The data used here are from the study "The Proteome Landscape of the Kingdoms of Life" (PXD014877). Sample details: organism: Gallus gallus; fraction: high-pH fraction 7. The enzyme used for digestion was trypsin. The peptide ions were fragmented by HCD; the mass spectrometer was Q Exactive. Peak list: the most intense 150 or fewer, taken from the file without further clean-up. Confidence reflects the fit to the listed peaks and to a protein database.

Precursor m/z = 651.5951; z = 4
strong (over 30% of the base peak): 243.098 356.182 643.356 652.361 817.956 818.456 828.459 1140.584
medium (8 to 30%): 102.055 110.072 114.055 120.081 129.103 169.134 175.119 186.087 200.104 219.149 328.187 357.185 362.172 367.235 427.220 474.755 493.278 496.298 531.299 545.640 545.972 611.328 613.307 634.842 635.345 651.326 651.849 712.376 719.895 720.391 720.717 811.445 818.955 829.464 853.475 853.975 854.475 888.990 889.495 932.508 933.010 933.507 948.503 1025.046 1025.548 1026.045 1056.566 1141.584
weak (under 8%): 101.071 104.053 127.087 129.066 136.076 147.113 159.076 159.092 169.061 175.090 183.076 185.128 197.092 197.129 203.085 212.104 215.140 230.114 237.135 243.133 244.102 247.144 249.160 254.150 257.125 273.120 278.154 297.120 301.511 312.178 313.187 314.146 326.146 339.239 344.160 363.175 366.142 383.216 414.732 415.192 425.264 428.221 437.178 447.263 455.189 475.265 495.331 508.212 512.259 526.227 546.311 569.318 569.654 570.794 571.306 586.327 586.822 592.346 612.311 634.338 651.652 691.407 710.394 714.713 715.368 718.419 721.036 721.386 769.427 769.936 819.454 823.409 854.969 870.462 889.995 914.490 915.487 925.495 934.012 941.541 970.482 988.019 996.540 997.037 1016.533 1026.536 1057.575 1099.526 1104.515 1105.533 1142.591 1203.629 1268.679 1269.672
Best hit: [+42.0106]-AELAQGQSAAPVGIKPEGFVDALHR
Posterior probability: 0.99
PTMs: acetylation on the N-terminus | Chemical formula: C115H183N33O36 | Theoretical neutral mass: 2602.3503 Da | Share of listed intensity explained: 63% | Source protein: Far upstream element binding protein 3 (FUBP3, A0A3Q2TU83) | Protein positions: 2-26 | Neutral mass: 2602.351 Da
Identified fragments:
m/z 101.071: imm Q
m/z 102.055: imm E
m/z 110.072: imm H
m/z 114.055: b1
m/z 120.081: imm F
m/z 159.076: int. SA
m/z 169.134: int. PV-CO
m/z 175.119: y1
m/z 185.128: int. LA
m/z 186.087: int. QG
m/z 197.129: int. PV
m/z 200.104: int. AQ
m/z 212.104: int. SAA-H2O
m/z 215.140: int. EL-CO
m/z 219.149: int. FV-CO
m/z 230.114: int. SAA
m/z 243.098: b2
m/z 243.133: int. EL
m/z 244.102: b2 M+1
m/z 247.144: int. FV
m/z 254.150: int. PVG
m/z 257.125: int. AQG
m/z 273.120: int. GQS
m/z 312.178: y2
m/z 313.187: int. LAQ
m/z 314.146: int. QGQ
m/z 328.187: a3
m/z 339.239: int. IKP
m/z 344.160: int. GQSA
m/z 356.182: b3
m/z 357.185: b3 M+1
m/z 362.172: int. FVD
m/z 363.175: int. FVD M+1
m/z 367.235: int. PVGI
m/z 425.264: y3
m/z 427.220: b4
m/z 428.221: b4 M+1
m/z 495.331: int. PVGIK
m/z 496.298: y4
m/z 545.640: y15^3
m/z 545.972: y15^3 M+1
m/z 546.311: y15^3 M+2
m/z 569.318: y16^3
m/z 569.654: y16^3 M+1
m/z 570.794: y10^2
m/z 611.328: y5
m/z 634.842: y11^2
m/z 635.345: y11^2 M+1
m/z 710.394: y6
m/z 719.895: y13^2
m/z 720.391: y13^2 M+1
m/z 769.427: y14^2
m/z 769.936: y14^2 M+1
m/z 817.956: y15^2
m/z 818.456: y15^2 M+1
m/z 818.955: y15^2 M+2
m/z 819.454: y15^2 M+3
m/z 853.475: y16^2
m/z 853.975: y16^2 M+1
m/z 854.475: y16^2 M+2
m/z 888.990: y17^2
m/z 889.495: y17^2 M+1
m/z 889.995: y17^2 M+2
m/z 914.490: y8
m/z 915.487: y8 M+1
m/z 932.508: y18^2
m/z 933.010: y18^2 M+1
m/z 933.507: y18^2 M+2
m/z 934.012: y18^2 M+3
m/z 988.019: b20-H2O^2
m/z 996.540: y19^2
m/z 997.037: y19^2 M+1
m/z 1016.533: y20-NH3^2
m/z 1025.046: y20^2
m/z 1025.548: y20^2 M+1
m/z 1026.045: y20^2 M+2
m/z 1140.584: y10
m/z 1141.584: y10 M+1
m/z 1142.591: y10 M+2
m/z 1268.679: y11
m/z 1269.672: y11 M+1